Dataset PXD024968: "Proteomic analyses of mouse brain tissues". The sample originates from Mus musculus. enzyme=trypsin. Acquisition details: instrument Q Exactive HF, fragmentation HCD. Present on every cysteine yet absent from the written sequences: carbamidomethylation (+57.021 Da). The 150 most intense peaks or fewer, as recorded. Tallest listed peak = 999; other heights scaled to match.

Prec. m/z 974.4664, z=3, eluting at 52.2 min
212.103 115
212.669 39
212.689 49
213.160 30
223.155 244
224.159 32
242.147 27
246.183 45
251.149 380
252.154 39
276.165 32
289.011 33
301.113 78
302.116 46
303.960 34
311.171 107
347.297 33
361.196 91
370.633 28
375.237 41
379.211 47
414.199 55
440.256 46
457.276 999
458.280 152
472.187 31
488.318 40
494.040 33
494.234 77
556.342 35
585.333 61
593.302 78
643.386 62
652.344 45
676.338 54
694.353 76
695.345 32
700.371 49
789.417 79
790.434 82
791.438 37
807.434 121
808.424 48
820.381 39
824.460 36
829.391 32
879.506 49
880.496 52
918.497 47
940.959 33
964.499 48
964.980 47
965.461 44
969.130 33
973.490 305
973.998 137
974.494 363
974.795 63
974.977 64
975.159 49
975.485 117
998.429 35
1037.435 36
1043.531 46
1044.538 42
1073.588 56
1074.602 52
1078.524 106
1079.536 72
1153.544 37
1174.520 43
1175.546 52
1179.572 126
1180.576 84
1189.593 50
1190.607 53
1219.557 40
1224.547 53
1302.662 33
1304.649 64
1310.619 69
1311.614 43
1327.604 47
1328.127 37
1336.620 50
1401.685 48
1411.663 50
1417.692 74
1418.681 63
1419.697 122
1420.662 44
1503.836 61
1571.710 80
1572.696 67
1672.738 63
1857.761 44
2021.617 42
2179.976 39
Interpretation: HLQDVTLKEGQTCTMTCQFSVPNVK
Confidence: 0.99
Precursor error: -3.7 ppm | Share of listed intensity explained: 51% | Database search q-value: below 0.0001 | Organism: Mus musculus | Neutral mass: 2920.377 Da | Order not shown by the fragments: H1-L2, K8-Q11, P22-N23, V24-K25
Ions assigned:
- 212.103: internal PN
- 223.155: a2
- 224.159: a2 iso1
- 246.183: y2
- 251.149: b2
- 252.154: b2 iso1
- 311.171: internal VPN
- 361.196: b3-H2O
- 379.211: b3
- 440.256: y4-NH3
- 457.276: y4
- 458.280: y4 iso1
- 494.234: b4
- 556.342: y5
- 593.302: b5
- 643.386: y6
- 676.338: b6-H2O
- 694.353: b6
- 789.417: b7-H2O
- 790.434: y7
- 791.438: y7 iso1
- 807.434: b7
- 918.497: y8
- 1078.524: y9
- 1079.536: y9 iso1
- 1174.520: b20-H2O^2+
- 1179.572: y10
- 1180.576: y10 iso1
- 1224.547: b21-NH3^2+
- 1310.619: y11
- 1311.614: y11 iso1
- 1327.604: y23-NH3^2+
- 1411.663: y12
- 1571.710: y13
- 1672.738: y14